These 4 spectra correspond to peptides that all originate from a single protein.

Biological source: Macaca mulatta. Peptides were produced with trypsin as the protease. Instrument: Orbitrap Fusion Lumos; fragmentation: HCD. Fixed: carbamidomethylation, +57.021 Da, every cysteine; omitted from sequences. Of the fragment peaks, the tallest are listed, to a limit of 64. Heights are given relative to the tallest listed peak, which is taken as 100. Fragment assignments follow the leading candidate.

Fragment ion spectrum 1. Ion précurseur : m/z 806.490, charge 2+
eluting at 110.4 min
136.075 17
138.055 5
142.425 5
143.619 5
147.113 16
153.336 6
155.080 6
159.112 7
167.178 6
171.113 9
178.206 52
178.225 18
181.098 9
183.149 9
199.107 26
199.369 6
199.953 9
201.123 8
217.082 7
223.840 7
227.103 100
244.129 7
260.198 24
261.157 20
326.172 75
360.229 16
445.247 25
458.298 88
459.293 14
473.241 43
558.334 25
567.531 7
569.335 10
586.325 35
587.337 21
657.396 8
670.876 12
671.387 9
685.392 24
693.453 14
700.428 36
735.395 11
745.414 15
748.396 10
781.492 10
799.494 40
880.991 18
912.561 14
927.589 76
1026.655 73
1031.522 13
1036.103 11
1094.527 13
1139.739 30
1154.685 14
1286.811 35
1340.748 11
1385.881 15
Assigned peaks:
mz,ion
147.11,y1
260.20,y2
458.30,y4
587.34,y5
700.43,y6
799.49,y7
927.59,y8
1026.66,y9
1139.74,y10
1286.81,y11
1385.88,y12
227.10,b2
326.17,b3
473.24,b4
586.33,b5
685.39,b6
912.56,b8
1154.69,b10
569.34,y5-H2O
199.11,a2
445.25,a4
558.33,a5
657.40,a6
360.23,internal VFL
Plausible peptides: {"PEVFLVKVLEPTLK": 0.99}

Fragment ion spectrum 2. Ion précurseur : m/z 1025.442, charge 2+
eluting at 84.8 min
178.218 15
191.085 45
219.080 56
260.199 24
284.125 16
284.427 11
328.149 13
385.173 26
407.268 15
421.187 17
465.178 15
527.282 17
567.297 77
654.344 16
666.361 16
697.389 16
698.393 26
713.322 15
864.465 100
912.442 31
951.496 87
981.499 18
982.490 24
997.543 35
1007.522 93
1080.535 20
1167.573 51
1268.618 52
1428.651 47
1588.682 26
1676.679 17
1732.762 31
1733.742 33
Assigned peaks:
mz,ion
260.20,y2
407.27,y3
567.30,y4
666.36,y5
864.47,y7
951.50,y8
1080.54,y9
1167.57,y10
1268.62,y11
1428.65,y12
1588.68,y13
219.08,b2
191.09,a2
Plausible peptides: {"SMVGSCCTSESPTVCFLK": 0.99}

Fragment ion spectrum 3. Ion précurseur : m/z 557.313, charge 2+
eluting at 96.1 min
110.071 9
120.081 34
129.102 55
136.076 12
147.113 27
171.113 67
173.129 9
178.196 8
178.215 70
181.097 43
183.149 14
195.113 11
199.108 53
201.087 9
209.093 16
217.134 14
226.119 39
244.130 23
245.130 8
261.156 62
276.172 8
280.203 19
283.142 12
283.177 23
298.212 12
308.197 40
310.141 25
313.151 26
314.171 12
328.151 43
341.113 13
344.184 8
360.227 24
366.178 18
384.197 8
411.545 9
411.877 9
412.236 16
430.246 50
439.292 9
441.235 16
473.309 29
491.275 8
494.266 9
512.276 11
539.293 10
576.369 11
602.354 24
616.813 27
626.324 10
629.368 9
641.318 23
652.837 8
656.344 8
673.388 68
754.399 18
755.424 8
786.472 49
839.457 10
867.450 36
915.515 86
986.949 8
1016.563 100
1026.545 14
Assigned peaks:
mz,ion
147.11,y1
261.16,y2
360.23,y3
473.31,y4
602.35,y5
673.39,y6
786.47,y7
915.52,y8
1016.56,y9
199.11,b2
328.15,b3
441.24,b4
512.28,b5
641.32,b6
754.40,b7
129.10,y1-H2O
244.13,y2-NH3
181.10,b2-H2O
310.14,b3-H2O
494.27,b5-H2O
171.11,a2
201.09,internal AE
314.17,internal ELA
344.18,internal TEL
Plausible peptides: {"PTELAELVNK": 0.99}

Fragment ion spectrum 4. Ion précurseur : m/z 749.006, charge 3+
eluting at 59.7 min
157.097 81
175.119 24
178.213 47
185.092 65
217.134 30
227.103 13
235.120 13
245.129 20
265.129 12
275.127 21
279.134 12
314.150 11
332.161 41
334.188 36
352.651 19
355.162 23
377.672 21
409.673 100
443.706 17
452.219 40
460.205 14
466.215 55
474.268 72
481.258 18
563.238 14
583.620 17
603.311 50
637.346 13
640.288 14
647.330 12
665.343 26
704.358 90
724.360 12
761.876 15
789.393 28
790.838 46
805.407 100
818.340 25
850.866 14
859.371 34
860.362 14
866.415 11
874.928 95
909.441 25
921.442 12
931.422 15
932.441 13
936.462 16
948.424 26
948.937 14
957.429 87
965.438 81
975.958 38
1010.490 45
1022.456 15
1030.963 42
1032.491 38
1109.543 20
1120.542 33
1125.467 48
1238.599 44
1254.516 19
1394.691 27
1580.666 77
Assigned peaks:
mz,ion
175.12,y1
474.27,y4
603.31,y5
704.36,y6
805.41,y7
965.44,y8
1125.47,y9
563.24,y9++
1254.52,y10
1580.67,y14
790.84,y14++
859.37,y15++
957.43,y17++
1030.96,y18++
185.09,b2
332.16,b3
665.34,b6
1120.54,b11
1022.46,y18-NH3++
314.15,b3-H2O
647.33,b6-H2O
157.10,a2
637.35,a6
217.13,internal PF-CO
235.12,internal HP
245.13,internal PF
334.19,internal PVH
481.26,internal FPVH
Plausible peptides: {"SPFPVHPGTAECCTTEGLER": 0.99}

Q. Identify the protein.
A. Vitamin D-binding protein (GC, F6WR51).

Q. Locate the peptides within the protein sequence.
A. SPFPVHPGTAECCTTEGLER (116-135), SMVGSCCTSESPTVCFLK (200-217), PEVFLVKVLEPTLK (373-386), PTELAELVNK (451-460).

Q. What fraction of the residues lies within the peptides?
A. 12% of the sequence (62 out of 509 residues).